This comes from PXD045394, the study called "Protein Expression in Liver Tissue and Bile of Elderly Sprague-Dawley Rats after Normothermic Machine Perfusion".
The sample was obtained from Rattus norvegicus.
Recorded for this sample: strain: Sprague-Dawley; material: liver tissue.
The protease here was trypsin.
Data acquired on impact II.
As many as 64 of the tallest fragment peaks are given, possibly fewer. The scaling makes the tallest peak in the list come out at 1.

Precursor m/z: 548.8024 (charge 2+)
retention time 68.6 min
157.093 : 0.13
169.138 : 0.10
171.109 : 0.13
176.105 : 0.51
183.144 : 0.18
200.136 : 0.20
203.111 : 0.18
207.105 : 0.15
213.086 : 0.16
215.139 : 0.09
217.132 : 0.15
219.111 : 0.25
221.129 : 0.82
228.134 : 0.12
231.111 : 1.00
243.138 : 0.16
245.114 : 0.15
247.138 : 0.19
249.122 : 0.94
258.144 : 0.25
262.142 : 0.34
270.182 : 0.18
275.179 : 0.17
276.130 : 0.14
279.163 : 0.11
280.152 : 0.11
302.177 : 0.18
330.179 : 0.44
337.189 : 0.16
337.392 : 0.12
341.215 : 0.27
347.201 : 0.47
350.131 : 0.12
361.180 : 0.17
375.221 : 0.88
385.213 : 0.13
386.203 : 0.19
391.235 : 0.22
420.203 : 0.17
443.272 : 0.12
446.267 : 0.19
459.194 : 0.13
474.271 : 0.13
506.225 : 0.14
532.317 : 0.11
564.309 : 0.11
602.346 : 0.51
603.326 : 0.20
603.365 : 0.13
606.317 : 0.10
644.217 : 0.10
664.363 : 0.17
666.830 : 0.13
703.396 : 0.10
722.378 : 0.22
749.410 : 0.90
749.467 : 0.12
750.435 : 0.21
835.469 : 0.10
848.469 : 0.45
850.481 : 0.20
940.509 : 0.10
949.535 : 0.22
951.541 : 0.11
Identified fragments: 231.11 [b(2)-H2O] | 249.12 [b(2)] | 749.41 [y(7)] | 375.22 [y(3)] | 221.13 [a(2)] | 602.35 [y(6)] | 848.47 [y(8)] | 330.18 [b(3)-H2O] | 262.14 [y(2)] | 341.22 [AGVL internal] | 219.11 [FA internal] | 949.54 [y(9)] | 722.38 [b(7)] | 245.11 [y(2)-NH3] | 276.13 [FAG internal] | 228.13 [AGV internal] | 835.47 [b(8)]
Best candidate: FTVFAGVLDK, 99%
Chemical formula: C53H81N11O14; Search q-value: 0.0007; Protein: Estradiol 17-beta-dehydrogenase 2 (Hsd17b2, Q62730); Organism: Rattus norvegicus; Observed mass: 1095.590 Da; Peptide ends: one end was not made by the enzyme; Order not shown by the fragments: A5-V7, D9-K10